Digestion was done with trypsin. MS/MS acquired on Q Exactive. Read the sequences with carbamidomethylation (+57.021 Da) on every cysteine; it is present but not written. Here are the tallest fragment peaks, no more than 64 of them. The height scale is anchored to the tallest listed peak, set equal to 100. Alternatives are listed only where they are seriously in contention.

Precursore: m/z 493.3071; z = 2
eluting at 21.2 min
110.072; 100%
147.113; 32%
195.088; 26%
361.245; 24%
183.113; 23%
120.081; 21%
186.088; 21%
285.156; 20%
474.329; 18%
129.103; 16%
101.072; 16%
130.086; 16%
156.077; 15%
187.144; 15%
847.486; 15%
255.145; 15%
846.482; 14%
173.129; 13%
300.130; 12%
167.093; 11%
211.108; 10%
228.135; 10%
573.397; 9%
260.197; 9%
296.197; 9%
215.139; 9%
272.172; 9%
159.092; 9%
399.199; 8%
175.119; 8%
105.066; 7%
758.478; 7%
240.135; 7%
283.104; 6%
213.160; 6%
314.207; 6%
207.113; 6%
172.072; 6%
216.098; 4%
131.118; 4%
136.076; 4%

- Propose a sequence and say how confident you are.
    LNGQVITIK (confidence 99%)

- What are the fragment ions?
  147.11 is y1 | 361.25 is y3 | 285.16 is b3 | 474.33 is y4 | 129.10 is y1-H2O | 101.07 is imm(Q) | 130.09 is y1-NH3 | 300.13 is internal-NGQ | 211.11 is b2-NH3 | 228.14 is b2 | 573.40 is y5 | 260.20 is y2 | 296.20 is internal-VIT-H2O | 399.20 is internal-NGQV | 758.48 is y7 | 314.21 is internal-VIT